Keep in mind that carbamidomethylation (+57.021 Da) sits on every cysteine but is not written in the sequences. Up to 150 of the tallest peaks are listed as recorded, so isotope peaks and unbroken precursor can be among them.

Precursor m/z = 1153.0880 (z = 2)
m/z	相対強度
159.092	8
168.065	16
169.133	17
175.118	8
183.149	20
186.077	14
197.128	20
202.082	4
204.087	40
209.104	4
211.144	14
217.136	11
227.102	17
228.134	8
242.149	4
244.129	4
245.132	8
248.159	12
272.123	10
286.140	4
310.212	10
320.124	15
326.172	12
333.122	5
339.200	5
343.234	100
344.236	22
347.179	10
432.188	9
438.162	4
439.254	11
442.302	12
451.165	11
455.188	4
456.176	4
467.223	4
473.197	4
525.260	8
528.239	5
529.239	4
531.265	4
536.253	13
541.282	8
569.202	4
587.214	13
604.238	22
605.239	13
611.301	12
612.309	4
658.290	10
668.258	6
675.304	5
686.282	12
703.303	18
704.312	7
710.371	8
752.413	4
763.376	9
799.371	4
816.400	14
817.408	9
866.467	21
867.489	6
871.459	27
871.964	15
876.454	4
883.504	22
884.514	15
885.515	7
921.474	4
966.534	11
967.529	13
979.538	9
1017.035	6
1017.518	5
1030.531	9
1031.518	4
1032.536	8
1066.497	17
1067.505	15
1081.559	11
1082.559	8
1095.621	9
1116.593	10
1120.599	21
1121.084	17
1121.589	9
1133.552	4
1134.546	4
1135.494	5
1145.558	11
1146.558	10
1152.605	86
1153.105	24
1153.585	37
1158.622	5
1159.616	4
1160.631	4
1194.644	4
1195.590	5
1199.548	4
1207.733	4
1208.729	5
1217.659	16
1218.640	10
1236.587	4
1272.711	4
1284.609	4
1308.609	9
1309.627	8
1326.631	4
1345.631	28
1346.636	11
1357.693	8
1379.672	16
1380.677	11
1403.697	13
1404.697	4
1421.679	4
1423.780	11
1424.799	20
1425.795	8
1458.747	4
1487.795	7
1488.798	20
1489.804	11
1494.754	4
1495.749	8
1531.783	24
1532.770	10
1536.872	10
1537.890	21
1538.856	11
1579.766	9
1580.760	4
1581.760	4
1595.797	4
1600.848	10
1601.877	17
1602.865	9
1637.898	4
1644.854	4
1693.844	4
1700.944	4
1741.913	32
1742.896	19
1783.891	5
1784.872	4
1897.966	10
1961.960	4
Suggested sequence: MIDGFPIGAADTHIGVVTFDTK
Estimated probability: 0.90
Modified residues: none
Elemental formula: C104H161N25O32S
Theoretical neutral mass: 2304.1460 Da
Error: +6.7 ppm
Explained intensity: 15%
Bonds covered: 12 of 21
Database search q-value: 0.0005
Protein: Uncharacterized protein (DPMN_176532, A0A9D4E9N2)
Residues: 329-350
Organism: Dreissena polymorpha
Stretches of unproven order: M1-I2, D3-F5, G8-A9, A10-D11, G15-V16, T18-D20, T21-K22
Fragment ions: a2 at 217.136; b2 at 245.132; y2 at 248.159; y5 at 611.301; y5 isotope at 612.309; y6 at 710.371; y8 at 866.467; y17++ at 871.459; y17++ isotope at 871.964; y9 at 979.538; y10 at 1116.593; y11 at 1217.659; b13-H2O at 1308.609; b13 at 1326.631; y13 at 1403.697; y13 isotope at 1404.697; b14-H2O at 1421.679; y15 at 1531.783; b16 at 1595.797; y16 at 1644.854; y17 at 1741.913

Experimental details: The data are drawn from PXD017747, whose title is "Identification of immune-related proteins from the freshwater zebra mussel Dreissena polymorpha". The sample derives from Dreissena polymorpha. The digestion used trypsin. Recorded on Q Exactive HF.